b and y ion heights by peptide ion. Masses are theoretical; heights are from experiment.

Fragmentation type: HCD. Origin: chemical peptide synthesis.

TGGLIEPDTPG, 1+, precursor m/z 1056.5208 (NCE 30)
173.092 71 y2
216.098 32 b3
274.140 36 y3
329.182 75 b4
442.266 36 b5
486.219 100 y5
571.309 23 b6
615.262 15 y6
884.436 17 b9

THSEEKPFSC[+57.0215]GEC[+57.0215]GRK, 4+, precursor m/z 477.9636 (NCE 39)
147.113 25 y1
217.108 5 y5+++
239.114 100 b2
260.637 16 y4++
326.146 11 b3
360.235 27 y3
399.843 9 y10+++
405.193 5 b7++
433.684 16 y7++
455.188 10 b4
477.200 42 y8++
478.727 6 b8++
520.266 54 y4
522.243 6 b9++
550.734 20 y9++
584.231 10 b5
599.261 34 y10++
649.309 12 y5
663.308 7 y11++
706.330 48 y6
866.361 21 y7
953.393 38 y8
1100.461 17 y9
1197.514 6 y10

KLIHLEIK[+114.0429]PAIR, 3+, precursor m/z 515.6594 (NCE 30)
175.119 6 y1
228.650 14 y4++
242.186 2 b2
246.668 1 b4++
288.203 2 y2
303.210 1 b5++
349.719 7 y5++
355.270 3 b3
367.732 7 b6++
406.261 5 y6++
424.274 3 b7++
456.293 100 y4
492.329 10 b4
527.324 1 y8++
545.343 11 b8++
595.854 16 y9++
605.413 4 b5
652.396 8 y10++
698.431 14 y5
708.938 11 y11++
734.456 9 b6
811.515 10 y6
847.540 12 b7
940.557 9 y7
1053.641 5 y8
1089.678 2 b8

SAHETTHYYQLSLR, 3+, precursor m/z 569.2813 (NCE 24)
159.076 8 b2
175.119 8 y1
296.135 32 b3
375.235 16 y3
382.670 84 b7++
425.178 12 b4
464.201 84 b8++
471.756 20 y7++
488.319 44 y4
526.226 4 b5
545.733 56 b9++
590.809 12 y9++
609.762 44 b10++
616.378 68 y5
627.273 8 b6
641.333 32 y10++
666.304 12 b11++
705.854 100 y11++
709.820 8 b12++
764.332 24 b7
774.384 68 y12++
779.441 76 y6
942.504 48 y7
1090.459 4 b9

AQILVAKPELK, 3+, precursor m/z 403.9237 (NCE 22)
147.113 3 y1
200.103 35 b2
243.650 1 y4++
260.197 15 y2
313.187 5 b3
343.216 3 y6++
392.750 17 y7++
449.292 31 y8++
486.292 11 y4
505.834 100 y9++
569.863 14 y10++
614.387 4 y5
685.424 14 y6
784.493 16 y7
897.577 3 y8

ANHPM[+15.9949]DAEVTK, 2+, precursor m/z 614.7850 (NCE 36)
147.113 63 y1
186.087 5 b2
248.160 97 y2
323.146 100 b3
341.634 3 b6++
347.229 27 y3
377.153 7 b7++
420.199 3 b4
441.674 4 b8++
453.715 25 y8++
476.271 10 y4
522.245 23 y9++
541.732 3 b10++
547.309 25 y5
579.266 4 y10++
662.336 14 y6
682.261 15 b6
753.298 18 b7
809.371 7 y7
882.341 71 b8
906.424 62 y8
981.409 23 b9
1043.483 3 y9
1082.457 3 b10

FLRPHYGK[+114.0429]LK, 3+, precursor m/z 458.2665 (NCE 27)
147.113 13 y1
260.197 9 y2
261.160 7 b2
326.190 67 b5++
361.713 24 y5++
407.722 17 b6++
417.261 12 b3
430.243 8 y6++
436.232 6 b7++
478.769 11 y7++
502.335 20 y3
556.820 72 y8++
559.356 92 y4
613.362 100 y9++
651.373 87 b5
722.420 66 y5
814.436 2 b6
859.478 11 y6
871.457 1 b7
956.531 4 y7

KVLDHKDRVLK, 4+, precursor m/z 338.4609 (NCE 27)
147.113 10 y1
241.150 3 b6+++
258.187 4 y4++
299.187 100 y7+++
315.700 9 y5++
361.221 12 b6++
375.224 27 y9+++
379.748 18 y6++
402.244 8 b10+++
408.247 17 y10+++
448.277 22 y7++
456.282 8 b4
496.785 6 b8++
505.791 25 y8++
515.366 2 y4
562.333 29 y9++
593.341 3 b5
630.393 11 y5
758.488 6 y6

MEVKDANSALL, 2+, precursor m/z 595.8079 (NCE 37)
132.102 37 y1
245.186 66 y2
261.090 100 b2
360.159 22 b3
394.684 6 b7++
438.200 12 b8++
488.254 4 b4
603.281 20 b5
674.318 17 b6
788.361 23 b7
875.393 25 b8
946.430 27 b9

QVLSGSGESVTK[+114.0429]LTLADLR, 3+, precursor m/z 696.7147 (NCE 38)
175.119 18 y1
228.134 18 b2
288.203 100 y2
341.218 4 b3
403.230 7 y3
474.267 14 y4
572.304 2 b6
572.838 2 y9++
587.351 21 y5
688.399 57 y6
801.483 49 y7
1043.621 19 y8
1144.668 35 y9
1243.737 7 y10
1330.769 10 y11
1459.812 2 y12
1516.833 2 y13

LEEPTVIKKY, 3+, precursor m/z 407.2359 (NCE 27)
182.081 13 y1
243.134 25 b2
276.181 3 y4++
310.176 21 y2
325.715 3 y5++
372.177 5 b3
376.239 5 y6++
424.766 100 y7++
438.271 21 y3
489.287 8 y8++
551.355 23 y4
553.808 21 y9++
570.277 2 b5
650.424 12 y5
669.345 2 b6
751.471 11 y6
848.524 26 y7

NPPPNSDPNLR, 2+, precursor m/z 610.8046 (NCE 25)
212.103 11 b2
309.156 5 b3
456.730 4 y8++
499.299 17 y4
505.257 100 y9++
553.783 50 y10++
614.326 2 y5
701.358 1 y6
722.310 4 b7
912.453 11 y8
1009.506 34 y9

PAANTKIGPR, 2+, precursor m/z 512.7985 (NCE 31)
169.097 68 b2
175.119 32 y1
240.134 33 b3
272.172 10 y2
329.193 41 y3
354.177 13 b4
393.235 16 y7++
428.754 81 y8++
442.277 38 y4
455.225 5 b5
464.272 100 y9++
570.372 29 y5
583.320 16 b6
671.420 30 y6
696.404 8 b7
785.463 52 y7
856.500 98 y8
927.537 50 y9

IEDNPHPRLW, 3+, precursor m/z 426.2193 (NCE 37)
205.097 3 y1
243.134 2 b2
318.181 2 y2
354.701 11 y5++
403.227 7 y6++
474.282 5 y3
480.238 2 b8++
571.335 100 y4
708.394 17 y5
805.447 26 y6
919.490 3 y7